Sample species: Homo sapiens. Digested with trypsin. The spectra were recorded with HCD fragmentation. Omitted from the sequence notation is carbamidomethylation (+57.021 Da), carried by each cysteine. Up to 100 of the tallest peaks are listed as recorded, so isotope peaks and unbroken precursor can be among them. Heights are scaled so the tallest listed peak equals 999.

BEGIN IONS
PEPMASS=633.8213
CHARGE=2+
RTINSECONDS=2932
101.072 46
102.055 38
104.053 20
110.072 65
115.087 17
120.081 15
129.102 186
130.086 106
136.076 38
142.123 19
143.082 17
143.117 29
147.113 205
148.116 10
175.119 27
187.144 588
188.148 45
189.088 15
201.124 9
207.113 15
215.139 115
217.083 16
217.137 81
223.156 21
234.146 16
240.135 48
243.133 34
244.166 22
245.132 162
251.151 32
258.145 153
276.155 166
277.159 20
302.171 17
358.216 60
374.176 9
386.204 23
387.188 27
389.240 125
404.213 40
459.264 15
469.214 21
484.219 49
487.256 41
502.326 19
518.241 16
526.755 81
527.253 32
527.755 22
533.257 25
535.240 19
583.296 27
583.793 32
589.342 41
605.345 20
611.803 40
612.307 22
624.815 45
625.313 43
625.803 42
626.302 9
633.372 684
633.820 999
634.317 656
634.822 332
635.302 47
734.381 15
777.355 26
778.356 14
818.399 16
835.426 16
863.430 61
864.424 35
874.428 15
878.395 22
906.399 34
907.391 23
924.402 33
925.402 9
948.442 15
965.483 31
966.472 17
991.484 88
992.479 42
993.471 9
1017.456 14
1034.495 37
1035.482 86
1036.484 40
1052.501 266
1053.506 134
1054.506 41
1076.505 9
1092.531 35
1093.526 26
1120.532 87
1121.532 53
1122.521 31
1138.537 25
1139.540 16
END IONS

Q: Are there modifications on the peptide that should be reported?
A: No, there is none to report.

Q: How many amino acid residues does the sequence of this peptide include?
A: 10 residues long.

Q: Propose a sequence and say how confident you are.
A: TISFREEQEK (confident, 99%)

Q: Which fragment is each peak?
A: 101.072: imm. Q, 102.055: imm. E, 120.081: imm. F, 129.102: y1-H2O+, 130.086: y1-NH3+, 147.113: y1+, 148.116: y1+ isotope, 187.144: a2+, 188.148: a2+ isotope, 201.124: int. IS, 215.139: b2+, 258.145: y2-H2O+, 276.155: y2+, 277.159: y2+ isotope, 302.171: b3+, 386.204: y3-H2O+, 387.188: y3-NH3+, 404.213: y3+, 518.241: y8-NH3++, 526.755: y8++, 527.253: y8++ isotope, 527.755: y8++ 2nd isotope, 533.257: y4+, 583.296: y9++, 583.793: y9++ isotope, 605.345: b5+, 624.815: precursor-H2O++, 625.313: precursor-H2O++ isotope, 633.820: precursor++, 634.317: precursor++ isotope, 634.822: precursor++ 2nd isotope, 734.381: b6+, 818.399: y6+, 835.426: a7+, 863.430: b7+, 948.442: y7-NH3+, 991.484: b8+, 992.479: b8+ isotope, 1034.495: y8-H2O+, 1035.482: y8-NH3+, 1036.484: y8-NH3+ isotope, 1052.501: y8+, 1053.506: y8+ isotope, 1054.506: y8+ 2nd isotope, 1092.531: a9+, 1093.526: a9+ isotope, 1120.532: b9+, 1121.532: b9+ isotope

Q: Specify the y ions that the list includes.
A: y1, y2, y3, y4, y6, y8 and y9.